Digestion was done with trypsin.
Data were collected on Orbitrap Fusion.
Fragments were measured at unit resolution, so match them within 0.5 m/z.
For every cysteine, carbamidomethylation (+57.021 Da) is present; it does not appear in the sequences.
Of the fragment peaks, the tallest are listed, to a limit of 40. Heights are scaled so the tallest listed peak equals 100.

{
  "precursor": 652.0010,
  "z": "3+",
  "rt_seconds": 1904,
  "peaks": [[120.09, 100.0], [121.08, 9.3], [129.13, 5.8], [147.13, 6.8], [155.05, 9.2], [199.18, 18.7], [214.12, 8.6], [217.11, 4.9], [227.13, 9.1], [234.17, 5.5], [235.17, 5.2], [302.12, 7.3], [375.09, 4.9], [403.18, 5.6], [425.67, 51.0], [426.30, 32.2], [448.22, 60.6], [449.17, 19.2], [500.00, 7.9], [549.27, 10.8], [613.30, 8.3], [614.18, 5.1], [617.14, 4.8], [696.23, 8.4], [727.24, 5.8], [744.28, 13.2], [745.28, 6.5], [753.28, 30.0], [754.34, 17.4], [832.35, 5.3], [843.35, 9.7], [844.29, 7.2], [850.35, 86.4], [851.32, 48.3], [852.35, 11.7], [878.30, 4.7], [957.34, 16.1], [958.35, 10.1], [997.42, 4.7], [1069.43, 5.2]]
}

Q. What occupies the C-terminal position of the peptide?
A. K, that is, lysine.

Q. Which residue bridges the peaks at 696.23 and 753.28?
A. Gap of 57.05 observed, consistent with residue mass 57.02 for glycine (G).

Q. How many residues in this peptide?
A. Peptide length = 19 residues.

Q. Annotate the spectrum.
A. 120.09 [immonium F] | 129.13 [y1-H2O] | 147.13 [y1] | 199.18 [a2] | 227.13 [b2] | 425.67 [y8²⁺] | 448.22 [y4] | 449.17 [y4 isotope] | 549.27 [y5] | 613.30 [b7] | 696.23 [y6] | 727.24 [b8-NH3] | 744.28 [b8] | 745.28 [b8 isotope] | 753.28 [y7] | 754.34 [y7 isotope] | 832.35 [y8-H2O] | 843.35 [b9] | 850.35 [y8] | 851.32 [y8 isotope] | 957.34 [b10] | 958.35 [b10 isotope] | 997.42 [y9]

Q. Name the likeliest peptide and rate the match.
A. LLGGQSGMVNFPGFTPGFK
Estimated confidence: 0.99

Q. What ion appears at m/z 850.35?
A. What appears at m/z 850.35 is y8, namely the last 8 residues (PGFTPGFK), charge 1+.

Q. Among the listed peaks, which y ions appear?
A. y1, y4, y5, y6, y7, y8 and y9.

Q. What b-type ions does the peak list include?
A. b2, b7, b8, b9 and b10.